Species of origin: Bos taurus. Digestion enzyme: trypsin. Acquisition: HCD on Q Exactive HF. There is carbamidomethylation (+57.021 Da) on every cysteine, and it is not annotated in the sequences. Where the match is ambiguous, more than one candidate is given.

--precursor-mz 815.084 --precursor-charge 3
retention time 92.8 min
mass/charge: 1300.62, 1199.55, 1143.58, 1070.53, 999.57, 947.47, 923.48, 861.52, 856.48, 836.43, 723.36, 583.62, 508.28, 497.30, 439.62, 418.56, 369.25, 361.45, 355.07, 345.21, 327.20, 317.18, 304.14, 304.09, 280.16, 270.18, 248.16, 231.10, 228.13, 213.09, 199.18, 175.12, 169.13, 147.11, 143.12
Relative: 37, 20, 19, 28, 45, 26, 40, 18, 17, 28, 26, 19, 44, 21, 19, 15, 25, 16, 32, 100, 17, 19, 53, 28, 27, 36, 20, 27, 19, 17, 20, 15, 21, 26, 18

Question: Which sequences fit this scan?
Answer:
- VGLVQFSDTPVTEFSLNTYPTK 99%

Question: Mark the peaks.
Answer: y1 = 147.11; internal TE-H2O = 213.09; internal VQ = 228.13; internal TE = 231.10; y2 = 248.16; b3 = 270.18; y3-H2O = 327.20; y3 = 345.21; b4 = 369.25; b5 = 497.30; y4 = 508.28; y6 = 723.36; y7 = 836.43; y8 = 923.48; b9 = 947.47; y9 = 1070.53; b11 = 1143.58; y11 = 1300.62

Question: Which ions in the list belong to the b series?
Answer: b3, b4, b5, b9 and b11.

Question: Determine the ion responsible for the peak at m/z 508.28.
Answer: m/z 508.28: y4, the last 4 residues (YPTK), charge 1+.

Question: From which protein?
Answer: Collagen alpha-3(VI) chain (COL6A3, E1BB91), residues 677 to 698.

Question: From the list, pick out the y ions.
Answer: y1, y2, y3, y4, y6, y7, y8, y9 and y11.